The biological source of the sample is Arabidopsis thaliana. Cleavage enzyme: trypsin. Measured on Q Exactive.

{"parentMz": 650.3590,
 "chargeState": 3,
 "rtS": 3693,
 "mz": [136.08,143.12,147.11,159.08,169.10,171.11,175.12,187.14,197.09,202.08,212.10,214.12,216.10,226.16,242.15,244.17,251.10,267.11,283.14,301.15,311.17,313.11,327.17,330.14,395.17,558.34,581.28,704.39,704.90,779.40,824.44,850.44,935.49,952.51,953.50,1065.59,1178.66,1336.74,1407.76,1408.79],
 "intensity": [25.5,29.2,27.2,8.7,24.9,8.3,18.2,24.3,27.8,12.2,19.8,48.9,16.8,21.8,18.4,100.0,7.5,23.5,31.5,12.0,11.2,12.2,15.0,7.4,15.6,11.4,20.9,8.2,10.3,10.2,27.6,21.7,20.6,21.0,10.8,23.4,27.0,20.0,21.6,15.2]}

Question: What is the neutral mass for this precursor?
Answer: 1948.055 Da, the result of (m/z minus 1.00728) times 3.

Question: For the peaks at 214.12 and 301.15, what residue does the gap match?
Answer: That is a gap of 87.03, so it matches serine (S) (residue mass 87.03).

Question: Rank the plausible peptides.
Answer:
1. VNSAGIASALIQHEWKPK: 0.99

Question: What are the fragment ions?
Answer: 143.12: int. GI-CO, 147.11: y1, 159.08: int. SA, 171.11: int. GI, 197.09: b2-NH3, 202.08: int. NS, 214.12: b2, 216.10: int. SAG, 226.16: y2-H2O, 242.15: int. IQ, 244.17: y2, 267.11: int. HE, 283.14: b3-H2O, 301.15: b3, 330.14: int. NSAG, 395.17: int. QHE, 558.34: y4, 581.28: int. HEWK, 704.39: y12(2+), 704.90: y12(2+) isotope, 824.44: y6, 935.49: y7-NH3, 952.51: y7, 1065.59: y8, 1178.66: y9, 1336.74: y11, 1407.76: y12

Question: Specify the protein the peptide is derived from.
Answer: Mitochondrial outer membrane protein porin 1 (VDAC1, Q9SRH5), residues 231 to 248 (shared; other genes: 1).